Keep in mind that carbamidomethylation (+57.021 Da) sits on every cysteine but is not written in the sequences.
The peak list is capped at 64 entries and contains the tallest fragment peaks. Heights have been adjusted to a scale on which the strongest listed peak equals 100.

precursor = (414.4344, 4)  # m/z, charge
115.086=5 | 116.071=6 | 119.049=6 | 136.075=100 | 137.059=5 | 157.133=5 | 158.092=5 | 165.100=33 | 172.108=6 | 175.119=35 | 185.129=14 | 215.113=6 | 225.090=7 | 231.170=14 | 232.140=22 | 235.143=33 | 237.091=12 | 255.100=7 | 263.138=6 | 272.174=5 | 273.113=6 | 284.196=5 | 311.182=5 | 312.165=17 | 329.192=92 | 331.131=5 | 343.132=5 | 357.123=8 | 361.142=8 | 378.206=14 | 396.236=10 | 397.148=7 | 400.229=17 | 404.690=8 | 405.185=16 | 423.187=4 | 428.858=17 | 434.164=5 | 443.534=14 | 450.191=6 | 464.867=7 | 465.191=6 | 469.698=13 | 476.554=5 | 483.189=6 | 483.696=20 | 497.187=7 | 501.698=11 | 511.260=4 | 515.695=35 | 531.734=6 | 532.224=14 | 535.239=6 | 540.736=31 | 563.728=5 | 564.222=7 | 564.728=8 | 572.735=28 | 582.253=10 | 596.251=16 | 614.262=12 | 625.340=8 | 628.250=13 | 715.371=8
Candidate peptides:
  YVTSAPM[Oxidation]PEPQAPGR with a calcium ion in place of two protons (+37.947 Da) (unlocalised) - 0.40
Neutral mass: 1653.708 Da
Peak assignments: 175.119 [y1], 232.140 [y2], 329.192 [y3], 165.100 [y3²⁺], 400.229 [y4], 625.340 [y6], 263.138 [b2], 158.092 [y1-NH3], 215.113 [y2-NH3], 311.182 [y3-H2O], 312.165 [y3-NH3], 511.260 [y5-NH3], 235.143 [a2], 136.075 [Y immonium]

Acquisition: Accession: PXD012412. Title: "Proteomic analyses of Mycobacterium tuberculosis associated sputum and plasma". Species listed for the study: Mycobacterium tuberculosis and Homo sapiens. Sample details: material: blood plasma; extract: FASP tryptic digest. Protease: trypsin. The spectra come from Q Exactive, and fragmentation was by HCD.